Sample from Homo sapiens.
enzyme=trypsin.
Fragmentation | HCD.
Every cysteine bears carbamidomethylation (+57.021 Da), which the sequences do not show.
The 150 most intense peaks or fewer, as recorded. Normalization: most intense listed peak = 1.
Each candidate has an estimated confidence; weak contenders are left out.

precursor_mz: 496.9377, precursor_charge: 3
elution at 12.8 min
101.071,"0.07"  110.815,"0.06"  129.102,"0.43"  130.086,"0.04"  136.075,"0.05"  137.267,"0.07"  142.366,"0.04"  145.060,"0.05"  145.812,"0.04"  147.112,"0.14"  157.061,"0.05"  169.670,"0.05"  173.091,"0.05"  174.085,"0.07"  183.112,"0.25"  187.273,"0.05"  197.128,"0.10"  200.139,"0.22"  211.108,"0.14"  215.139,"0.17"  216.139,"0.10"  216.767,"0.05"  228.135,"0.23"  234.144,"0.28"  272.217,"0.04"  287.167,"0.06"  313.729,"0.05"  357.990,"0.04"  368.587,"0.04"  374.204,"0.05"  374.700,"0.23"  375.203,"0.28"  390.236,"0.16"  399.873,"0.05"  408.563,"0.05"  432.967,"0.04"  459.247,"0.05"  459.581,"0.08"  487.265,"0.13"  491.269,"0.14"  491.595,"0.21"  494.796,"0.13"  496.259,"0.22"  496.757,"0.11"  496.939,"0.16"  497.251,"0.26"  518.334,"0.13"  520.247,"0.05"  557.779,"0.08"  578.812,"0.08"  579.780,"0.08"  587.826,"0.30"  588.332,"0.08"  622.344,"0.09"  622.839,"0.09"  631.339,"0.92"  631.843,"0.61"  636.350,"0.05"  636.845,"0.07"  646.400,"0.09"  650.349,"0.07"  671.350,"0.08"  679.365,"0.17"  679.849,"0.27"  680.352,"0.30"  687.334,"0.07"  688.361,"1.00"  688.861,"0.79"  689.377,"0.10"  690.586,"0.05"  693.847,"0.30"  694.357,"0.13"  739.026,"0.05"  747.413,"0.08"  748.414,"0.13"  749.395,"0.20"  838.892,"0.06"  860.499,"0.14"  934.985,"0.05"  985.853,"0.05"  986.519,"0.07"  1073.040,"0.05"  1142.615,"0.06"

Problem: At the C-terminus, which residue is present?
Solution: Lysine, K.

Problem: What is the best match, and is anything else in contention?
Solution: LNSGEKDVQKGVSK
Confidence: 0.99

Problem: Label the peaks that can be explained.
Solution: immonium Q (101.07) | y1-18 (129.10) | y1-17 (130.09) | internal-SG (145.06) | y1 (147.11) | a2 (200.14) | b2-17 (211.11) | y2-18 (216.14) | b2 (228.14) | y2 (234.14) | a3 (287.17) | y4 (390.24) | y13^3 (459.25) | y13^3 iso1 (459.58) | precursor-17^3 (491.27) | y9^2 (494.80) | precursor^3 (496.94) | y5 (518.33) | b11^2 (578.81) | y11^2 (587.83) | y11^2 iso1 (588.33) | y12-18^2 (622.34) | y12-17^2 (622.84) | y12^2 (631.34) | y12^2 iso1 (631.84) | y6 (646.40) | y13-18^2 (679.37) | y13-17^2 (679.85) | y13-17^2 iso1 (680.35) | y13^2 (688.36) | y13^2 iso1 (688.86) | y8 (860.50)